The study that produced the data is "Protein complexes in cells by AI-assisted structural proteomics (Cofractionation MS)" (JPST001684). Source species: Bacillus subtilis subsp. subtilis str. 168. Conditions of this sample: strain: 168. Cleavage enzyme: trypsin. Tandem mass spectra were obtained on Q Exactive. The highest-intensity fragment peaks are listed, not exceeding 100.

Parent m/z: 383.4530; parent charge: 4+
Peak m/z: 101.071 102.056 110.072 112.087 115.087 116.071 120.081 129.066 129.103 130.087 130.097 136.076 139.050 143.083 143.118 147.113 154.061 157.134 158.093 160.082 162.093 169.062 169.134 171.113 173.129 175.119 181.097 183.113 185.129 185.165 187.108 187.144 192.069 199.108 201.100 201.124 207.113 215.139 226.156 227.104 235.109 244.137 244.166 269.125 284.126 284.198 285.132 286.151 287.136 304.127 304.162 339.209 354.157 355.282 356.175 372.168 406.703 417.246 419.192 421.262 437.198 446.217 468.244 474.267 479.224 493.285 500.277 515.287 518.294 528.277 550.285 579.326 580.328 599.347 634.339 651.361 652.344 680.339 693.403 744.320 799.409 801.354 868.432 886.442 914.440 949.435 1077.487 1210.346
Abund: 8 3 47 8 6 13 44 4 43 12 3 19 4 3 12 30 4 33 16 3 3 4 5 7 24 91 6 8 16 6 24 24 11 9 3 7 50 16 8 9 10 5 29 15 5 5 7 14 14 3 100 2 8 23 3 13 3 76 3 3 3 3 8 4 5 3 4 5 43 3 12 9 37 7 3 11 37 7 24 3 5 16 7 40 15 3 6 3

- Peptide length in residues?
  Its length is 13 residues.

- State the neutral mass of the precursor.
  Subtract 1.00728 from the m/z and multiply the result by 4: 1529.783 Da.

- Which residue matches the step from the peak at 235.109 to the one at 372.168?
  They sit 137.059 apart, and that matches histidine (H) (residue mass 137.059).

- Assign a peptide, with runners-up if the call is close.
  1. SFHKDEGIVTLER, 99%

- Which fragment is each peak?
  304.162: y2+; 175.119: y1+; 417.246: y3+; 207.113: a2+; 110.072: H immonium; 120.081: F immonium; 518.294: y4+; 886.442: a8+; 580.328: y10++; 173.129: int VT-CO; 187.144: int TL-CO; 801.354: b7+; 215.139: int TL; 158.093: y1-NH3+; 914.440: b8+; 286.151: y2-H2O+; 287.136: y2-NH3+; 372.168: b3+; 143.118: int GI-CO; 235.109: b2+; 183.113: int VT-H2O; 112.087: R-NH3 immonium; 354.157: b3-H2O+; 599.347: y5-H2O+; 171.113: int GI; 201.124: int VT; 500.277: y4-H2O+; 102.056: E immonium

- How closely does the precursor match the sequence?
  The computed m/z is 383.4532; the error is therefore -0.6 ppm.

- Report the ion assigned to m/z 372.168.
  The peak at m/z 372.168 is the ion b3+, which here means the first 3 residues (SFH), charge 1+.